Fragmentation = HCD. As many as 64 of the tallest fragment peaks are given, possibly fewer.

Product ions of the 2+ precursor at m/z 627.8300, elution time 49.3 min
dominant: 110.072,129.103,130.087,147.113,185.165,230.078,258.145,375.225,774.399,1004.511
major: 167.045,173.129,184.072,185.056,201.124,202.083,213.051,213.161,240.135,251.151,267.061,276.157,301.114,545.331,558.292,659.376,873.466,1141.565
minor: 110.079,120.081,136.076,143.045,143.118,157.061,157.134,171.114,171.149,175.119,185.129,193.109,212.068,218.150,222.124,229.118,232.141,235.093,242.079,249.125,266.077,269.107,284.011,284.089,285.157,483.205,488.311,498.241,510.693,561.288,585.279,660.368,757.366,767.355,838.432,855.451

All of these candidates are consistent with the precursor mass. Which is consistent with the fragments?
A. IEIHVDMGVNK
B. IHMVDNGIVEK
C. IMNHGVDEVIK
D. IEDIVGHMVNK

The answer is B.

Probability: 99%
Marked peaks:
y1 147.113
y2 276.157
y3 375.225
y4 488.311
y5 545.331
y6 659.376
y7 774.399
y8 873.466
y9 1004.511
y10 1141.565
b2 251.151
b7 767.355
y1-H2O 129.103
y1-NH3 130.087
y2-H2O 258.145
y7-NH3 757.366
y8-H2O 855.451
int. GI-CO 143.118
int. GI 171.114
int. IV-CO 185.165
int. VE-CO 201.124
int. DN-CO 202.083
int. IV 213.161
int. VE 229.118
int. DN 230.078
int. HM 269.107
int. NGI 285.157
int. HMVD 483.205
immonium H 110.072